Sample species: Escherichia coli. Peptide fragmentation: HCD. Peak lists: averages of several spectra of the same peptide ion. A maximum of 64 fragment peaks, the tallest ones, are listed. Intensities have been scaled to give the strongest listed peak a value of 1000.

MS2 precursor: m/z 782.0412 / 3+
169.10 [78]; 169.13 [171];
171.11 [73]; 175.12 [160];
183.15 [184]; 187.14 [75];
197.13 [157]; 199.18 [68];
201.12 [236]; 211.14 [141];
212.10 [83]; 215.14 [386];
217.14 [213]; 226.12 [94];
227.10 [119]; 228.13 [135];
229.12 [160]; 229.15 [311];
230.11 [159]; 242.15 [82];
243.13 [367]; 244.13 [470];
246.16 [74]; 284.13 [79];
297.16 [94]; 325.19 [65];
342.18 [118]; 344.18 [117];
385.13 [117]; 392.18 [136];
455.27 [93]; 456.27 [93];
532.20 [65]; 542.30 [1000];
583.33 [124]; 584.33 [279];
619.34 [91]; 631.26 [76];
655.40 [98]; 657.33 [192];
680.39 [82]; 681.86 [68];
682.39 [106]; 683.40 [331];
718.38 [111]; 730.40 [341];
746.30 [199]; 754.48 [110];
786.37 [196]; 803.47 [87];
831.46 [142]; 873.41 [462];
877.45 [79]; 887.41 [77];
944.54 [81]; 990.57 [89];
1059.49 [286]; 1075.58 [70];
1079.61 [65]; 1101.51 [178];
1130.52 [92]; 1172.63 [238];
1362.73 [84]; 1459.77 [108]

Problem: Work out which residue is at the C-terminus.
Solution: R, that is, arginine.

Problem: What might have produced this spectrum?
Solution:
1. LELPDGDFVDLAWSEDPAQAR, very high

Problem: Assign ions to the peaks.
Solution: 175.12 [y_1+] | 215.14 [a_2+] | 243.13 [b_2+] | 246.16 [y_2+] | 284.13 [internal DPA] | 297.16 [internal PAQ] | 385.13 [internal PDGD] | 532.20 [internal PDGDF] | 542.30 [y_5+] | 657.33 [y_6+] | 786.37 [y_7+] | 873.41 [y_8+] | 887.41 [b_8+] | 1059.49 [y_9+] | 1101.51 [b_10+] | 1130.52 [y_10+]

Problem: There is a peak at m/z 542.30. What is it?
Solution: At m/z 542.30: y_5+, corresponding to the last 5 residues (PAQAR), charge 1+.